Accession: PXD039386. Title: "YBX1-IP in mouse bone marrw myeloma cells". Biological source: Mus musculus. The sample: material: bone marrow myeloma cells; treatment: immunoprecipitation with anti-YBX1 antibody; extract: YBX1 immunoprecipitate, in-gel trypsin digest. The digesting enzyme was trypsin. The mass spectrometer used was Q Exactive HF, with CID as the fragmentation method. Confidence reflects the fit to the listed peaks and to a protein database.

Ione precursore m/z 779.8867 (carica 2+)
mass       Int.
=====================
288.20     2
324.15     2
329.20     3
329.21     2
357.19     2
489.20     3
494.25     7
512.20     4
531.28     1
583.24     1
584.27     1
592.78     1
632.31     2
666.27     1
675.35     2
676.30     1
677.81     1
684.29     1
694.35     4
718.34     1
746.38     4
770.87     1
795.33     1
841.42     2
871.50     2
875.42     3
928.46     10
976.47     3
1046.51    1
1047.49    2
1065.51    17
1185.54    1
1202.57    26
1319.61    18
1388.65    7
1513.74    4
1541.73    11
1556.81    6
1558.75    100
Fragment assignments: y2 288.20 | a2 329.20 | b2 357.19 | b3 494.25 | y4 531.28 | y9-H2O^2 592.78 | y5 694.35 | b5 718.34 | p-H2O^2 770.87 | y6 841.42 | y7 928.46 | y8-H2O 1047.49 | y8 1065.51 | y9-NH3 1185.54 | y9 1202.57 | y10 1388.65 | p 1558.75
Call: [Carbamidomethyl]-IWHHSFYNELR - 85%
PTMs: carbamidomethylation on the N-terminus
Formula: C73H99N21O18
Precursor error: +7.1 ppm
Intensity explained: 72%
Residues whose order the peaks leave open: N8-E9, L10-R11